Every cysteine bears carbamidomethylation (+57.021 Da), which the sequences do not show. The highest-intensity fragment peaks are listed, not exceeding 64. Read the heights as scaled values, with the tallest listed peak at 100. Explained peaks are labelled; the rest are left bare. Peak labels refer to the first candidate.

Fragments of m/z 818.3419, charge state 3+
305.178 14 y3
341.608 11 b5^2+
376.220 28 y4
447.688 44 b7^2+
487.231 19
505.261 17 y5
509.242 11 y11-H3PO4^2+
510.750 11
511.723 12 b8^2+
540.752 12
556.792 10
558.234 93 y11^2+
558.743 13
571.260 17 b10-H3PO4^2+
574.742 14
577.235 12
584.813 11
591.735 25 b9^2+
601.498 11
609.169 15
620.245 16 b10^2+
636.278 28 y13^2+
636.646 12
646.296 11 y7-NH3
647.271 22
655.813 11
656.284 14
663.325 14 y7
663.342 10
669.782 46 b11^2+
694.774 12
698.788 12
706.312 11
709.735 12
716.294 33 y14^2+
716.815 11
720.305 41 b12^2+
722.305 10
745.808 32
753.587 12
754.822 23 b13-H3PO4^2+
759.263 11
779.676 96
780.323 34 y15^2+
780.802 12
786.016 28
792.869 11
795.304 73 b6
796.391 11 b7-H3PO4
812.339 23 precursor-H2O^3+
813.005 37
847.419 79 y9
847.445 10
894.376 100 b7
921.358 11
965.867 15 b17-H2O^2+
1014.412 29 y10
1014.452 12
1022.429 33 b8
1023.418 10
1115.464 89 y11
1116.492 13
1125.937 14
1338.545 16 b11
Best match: RQDS[+79.9663]DLVQCGVTS[+79.9663]PSSAEATGK
Confidence in the match: secure, 98%
Other contenders: -
Error: +2.4 ppm
Intensity explained: 63%
Bonds covered: 13 of 21
Protein: Chromobox protein homolog 8 (CBX8, Q9HC52)
Protein positions: 253-274
Organism: Homo sapiens
Precursor neutral mass: 2452.004 Da
Order not shown by the fragments: R1-D5, P14-S15, S16-A17, T20-K22

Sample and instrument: Derived from Homo sapiens. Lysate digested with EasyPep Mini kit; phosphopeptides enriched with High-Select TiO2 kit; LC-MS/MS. Conditions of this sample: strain: HEK293T; material: cell lysate; extract: TiO2 phosphopeptide enrichment. Protease for the digest: trypsin.